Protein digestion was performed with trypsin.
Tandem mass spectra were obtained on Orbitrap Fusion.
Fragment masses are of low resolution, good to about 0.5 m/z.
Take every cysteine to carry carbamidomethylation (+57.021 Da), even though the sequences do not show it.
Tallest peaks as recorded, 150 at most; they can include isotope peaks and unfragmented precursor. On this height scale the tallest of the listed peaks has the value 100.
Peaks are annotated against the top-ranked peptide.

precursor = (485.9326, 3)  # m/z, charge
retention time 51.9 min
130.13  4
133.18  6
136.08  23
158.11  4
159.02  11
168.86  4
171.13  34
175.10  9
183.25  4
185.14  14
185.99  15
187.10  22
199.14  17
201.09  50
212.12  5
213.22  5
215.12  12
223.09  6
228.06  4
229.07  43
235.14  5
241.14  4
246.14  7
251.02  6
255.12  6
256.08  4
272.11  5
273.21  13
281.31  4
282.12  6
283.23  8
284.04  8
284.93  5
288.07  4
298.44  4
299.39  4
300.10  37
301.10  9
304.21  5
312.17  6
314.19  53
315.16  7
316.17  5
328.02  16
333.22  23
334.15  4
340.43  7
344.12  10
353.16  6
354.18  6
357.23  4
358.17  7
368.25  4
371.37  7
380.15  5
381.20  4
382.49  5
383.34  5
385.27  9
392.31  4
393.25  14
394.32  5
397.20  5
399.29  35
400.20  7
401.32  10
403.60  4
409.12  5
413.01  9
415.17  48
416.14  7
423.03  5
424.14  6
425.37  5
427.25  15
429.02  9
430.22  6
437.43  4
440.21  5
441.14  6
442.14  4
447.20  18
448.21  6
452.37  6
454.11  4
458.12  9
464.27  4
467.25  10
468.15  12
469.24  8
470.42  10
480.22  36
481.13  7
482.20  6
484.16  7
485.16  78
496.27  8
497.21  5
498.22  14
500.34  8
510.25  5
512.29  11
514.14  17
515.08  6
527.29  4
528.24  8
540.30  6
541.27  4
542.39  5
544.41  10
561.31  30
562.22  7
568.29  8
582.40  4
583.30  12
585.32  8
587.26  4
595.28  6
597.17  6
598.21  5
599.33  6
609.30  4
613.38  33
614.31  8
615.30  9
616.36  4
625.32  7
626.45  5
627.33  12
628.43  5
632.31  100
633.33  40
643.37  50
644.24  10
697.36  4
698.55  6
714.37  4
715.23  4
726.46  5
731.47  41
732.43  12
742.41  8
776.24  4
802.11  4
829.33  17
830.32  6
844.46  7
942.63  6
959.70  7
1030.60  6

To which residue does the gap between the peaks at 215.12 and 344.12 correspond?
Observed 129.00, residue mass 129.04, matched to glutamate (E).

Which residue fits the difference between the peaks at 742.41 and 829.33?
The gap is 86.92, which matches serine (S), residue mass 87.03.

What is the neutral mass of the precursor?
Computed: 1454.776 Da. Method: (m/z − 1.00728) × 3.

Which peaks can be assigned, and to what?
ion	m/z
y1 +R	175.10
y2 +A	246.14
y3 +F	393.25
y4 +S	480.22
y5 +Y	643.37
y6 +V	742.41
y7 +S	829.33
b2 +TL	215.12
b3 +E	344.12
b5 +AV	514.14
b6 +L	627.33
b6^2	314.19
b7 +S	714.37
b12-18^2	632.31
a2	187.10
b4 or y7^2	415.17
imm. Y	136.08
y3 M+1	394.32
y4 M+1	481.13
b5 M+1	515.08
b6 M+1	628.43
y5 M+1	644.24
y7 M+1	830.32

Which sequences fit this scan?
TLEAVLSVYSFAR
Confidence: 99%
Close rivals: none found

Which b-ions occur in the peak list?
b2, b3, b5, b6 and b7.